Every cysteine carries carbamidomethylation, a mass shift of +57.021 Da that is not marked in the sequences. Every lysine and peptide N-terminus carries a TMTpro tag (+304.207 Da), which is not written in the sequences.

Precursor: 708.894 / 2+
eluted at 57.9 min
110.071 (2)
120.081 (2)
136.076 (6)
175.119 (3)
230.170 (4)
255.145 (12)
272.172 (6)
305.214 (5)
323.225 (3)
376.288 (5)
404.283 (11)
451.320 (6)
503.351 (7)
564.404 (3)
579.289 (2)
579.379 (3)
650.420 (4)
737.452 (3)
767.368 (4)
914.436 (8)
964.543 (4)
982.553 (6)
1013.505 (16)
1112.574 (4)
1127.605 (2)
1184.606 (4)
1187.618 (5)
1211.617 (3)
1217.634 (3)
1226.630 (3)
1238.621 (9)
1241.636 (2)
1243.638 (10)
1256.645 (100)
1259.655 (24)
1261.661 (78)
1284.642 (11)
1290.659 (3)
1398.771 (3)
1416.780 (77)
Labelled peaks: 175.119 y1, 272.172 y2, 579.289 y5, 767.368 y7, 914.436 y8, 1013.505 y9, 404.283 b1, 503.351 b2, 650.420 b3, 737.452 b4, 982.553 b7, 255.145 y2-NH3, 964.543 b7-H2O, 1127.605 b8-H2O, 376.288 a1, 1416.780 p, 120.081 F immonium, 136.076 Y immonium, 305.214 tag ion
Assignment: VVFSTGSYPR (99%)
Molecular formula: C59[13C]7H102N14[15N]2O18; Calculated monoisotopic mass: 1415.7734 Da; Bonds covered: 8 of 9; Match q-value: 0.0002; Source protein: Gamma-aminobutyric acid receptor subunit beta-2 (Gabrb2, P63138); Location: 222-231; Observed mass: 1415.773 Da; Residues the ladder does not order: G6-S7

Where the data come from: Origin (species): Rattus norvegicus. The sample: material: hippocampus; time: young adult (8 weeks old at start); tmt mix: ethanol gavage and water gavage rats; fraction: 14. Enzymatic digestion was performed using trypsin. Data acquired on Q Exactive HF.